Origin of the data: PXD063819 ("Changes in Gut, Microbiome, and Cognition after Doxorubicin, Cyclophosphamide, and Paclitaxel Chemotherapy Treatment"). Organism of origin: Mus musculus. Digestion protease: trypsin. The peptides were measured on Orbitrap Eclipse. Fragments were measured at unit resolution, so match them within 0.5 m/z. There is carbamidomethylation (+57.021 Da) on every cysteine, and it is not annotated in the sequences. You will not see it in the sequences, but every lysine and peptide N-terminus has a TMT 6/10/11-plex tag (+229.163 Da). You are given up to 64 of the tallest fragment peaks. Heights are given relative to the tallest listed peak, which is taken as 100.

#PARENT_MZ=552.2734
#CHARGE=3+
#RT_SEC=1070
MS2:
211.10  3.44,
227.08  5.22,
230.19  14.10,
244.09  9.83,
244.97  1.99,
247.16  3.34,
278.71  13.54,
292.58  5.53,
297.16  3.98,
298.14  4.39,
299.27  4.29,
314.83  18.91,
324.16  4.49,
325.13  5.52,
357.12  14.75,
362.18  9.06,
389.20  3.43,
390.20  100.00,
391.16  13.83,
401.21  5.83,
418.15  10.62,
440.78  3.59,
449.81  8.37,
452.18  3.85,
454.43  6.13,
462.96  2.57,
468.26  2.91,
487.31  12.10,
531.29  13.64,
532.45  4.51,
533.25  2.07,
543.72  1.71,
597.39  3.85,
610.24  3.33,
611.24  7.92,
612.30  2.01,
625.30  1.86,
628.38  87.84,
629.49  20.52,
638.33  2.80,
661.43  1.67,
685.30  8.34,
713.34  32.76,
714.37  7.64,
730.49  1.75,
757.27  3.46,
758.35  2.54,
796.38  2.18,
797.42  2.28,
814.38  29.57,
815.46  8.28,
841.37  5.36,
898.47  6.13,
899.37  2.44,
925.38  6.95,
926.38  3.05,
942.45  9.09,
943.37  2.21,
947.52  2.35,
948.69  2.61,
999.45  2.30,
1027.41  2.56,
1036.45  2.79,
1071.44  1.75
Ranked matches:
- CPPEQGEPLNER (0.99)
PTMs: only the fixed ones
Theoretical neutral mass: 1653.7984 Da
Error: +0.0 ppm
Explained intensity: 73%
Bonds covered: 9 of 11
Organism: Mus musculus
Interpreted peaks:
mz,ion
418.15,y3+
531.29,y4+
628.38,y5+
314.83,y5++
814.38,y7+
942.45,y8+
1071.44,y9+
390.20,b1+
487.31,b2+
244.09,b2++
713.34,b4+
841.37,b5+
898.47,b6+
449.81,b6++
1027.41,b7+
401.21,y3-NH3+
796.38,y7-H2O+
797.42,y7-NH3+
362.18,a1+
685.30,a4+
391.16,b1+ isotope
532.45,y4+ isotope
629.49,y5+ isotope
714.37,b4+ isotope
815.46,y7+ isotope
899.37,b6+ isotope
943.37,y8+ isotope